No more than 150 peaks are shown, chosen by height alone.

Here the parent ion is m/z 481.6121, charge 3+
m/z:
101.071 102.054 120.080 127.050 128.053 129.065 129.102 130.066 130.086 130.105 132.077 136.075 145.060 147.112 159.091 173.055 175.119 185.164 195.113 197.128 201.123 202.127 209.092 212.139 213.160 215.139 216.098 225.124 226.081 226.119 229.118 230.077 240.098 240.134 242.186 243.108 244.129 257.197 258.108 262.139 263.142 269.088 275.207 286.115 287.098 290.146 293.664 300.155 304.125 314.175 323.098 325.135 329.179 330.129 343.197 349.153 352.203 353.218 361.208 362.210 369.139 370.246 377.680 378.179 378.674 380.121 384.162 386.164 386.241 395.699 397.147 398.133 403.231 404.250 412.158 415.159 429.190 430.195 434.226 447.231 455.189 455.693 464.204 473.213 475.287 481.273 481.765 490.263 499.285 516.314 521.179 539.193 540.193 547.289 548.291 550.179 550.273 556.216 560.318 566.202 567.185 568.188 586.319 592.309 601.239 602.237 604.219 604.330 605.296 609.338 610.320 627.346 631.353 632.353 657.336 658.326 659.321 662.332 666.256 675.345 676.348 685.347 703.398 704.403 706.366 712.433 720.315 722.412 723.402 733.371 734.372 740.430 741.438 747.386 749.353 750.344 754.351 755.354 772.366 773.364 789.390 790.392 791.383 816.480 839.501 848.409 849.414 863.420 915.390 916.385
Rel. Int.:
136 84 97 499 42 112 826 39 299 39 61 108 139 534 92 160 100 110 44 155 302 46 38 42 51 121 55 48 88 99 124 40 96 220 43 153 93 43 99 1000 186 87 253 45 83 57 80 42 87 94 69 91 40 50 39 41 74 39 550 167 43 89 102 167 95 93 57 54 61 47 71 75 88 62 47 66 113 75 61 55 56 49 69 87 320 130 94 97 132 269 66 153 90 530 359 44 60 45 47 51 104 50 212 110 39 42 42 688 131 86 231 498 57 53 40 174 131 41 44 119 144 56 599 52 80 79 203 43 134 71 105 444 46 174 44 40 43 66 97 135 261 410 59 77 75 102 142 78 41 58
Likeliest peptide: KLQEQIVEAEKK, high
Elemental formula: C63H111N17O21 | Theoretical neutral mass: 1441.8140 Da | Intensity explained: 34% | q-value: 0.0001 | From protein: Uncharacterized protein (KIW84_074098, A0A9D4VSV0)
Peak assignments: Imm-Q (101.071), Imm-E (102.054), y1-18 (129.102), y1-17 (130.086), y1-18 iso1 (130.105), y1 (147.112), b2 (242.186), y2-18 (257.197), y2 (275.207), y5-18^2 (293.664), int VEA (300.155), b5^2 (314.175), int EAE (330.129), y6-18^2 (343.197), y6^2 (352.203), b3-17 (353.218), b3 (370.246), int QEQ (386.164), y3-18 (386.241), y3 (404.250), y4 (475.287), b4 (499.285), y5-18 (586.319), y5 (604.330), b5-18 (609.338), b5-17 (610.320), b5 (627.346), y6 (703.398), y6 iso1 (704.403), a6 (712.433), b6-18 (722.412), b6-17 (723.402), b6 (740.430), b6 iso1 (741.438), y7 (816.480), b7 (839.501)
Probably mixed in: GDNQWVDK/2 at m/z 481.22, with b2 (173.055), y2 (262.139), b3 (287.098), y3 (361.208), b4 (415.159), y4 (547.289), b5 (601.239), y5 (675.345), y6 (789.390)

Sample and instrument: organism=Lathyrus oleraceus. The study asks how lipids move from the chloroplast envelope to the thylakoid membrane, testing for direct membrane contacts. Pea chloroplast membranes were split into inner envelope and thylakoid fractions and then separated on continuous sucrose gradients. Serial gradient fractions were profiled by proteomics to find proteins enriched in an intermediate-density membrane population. Conditions of this sample: material: chloroplast membrane fraction; extract: sucrose gradient membrane fraction, in-gel tryptic digest. For digestion, trypsin was used. Tandem mass spectra were obtained on Orbitrap Eclipse.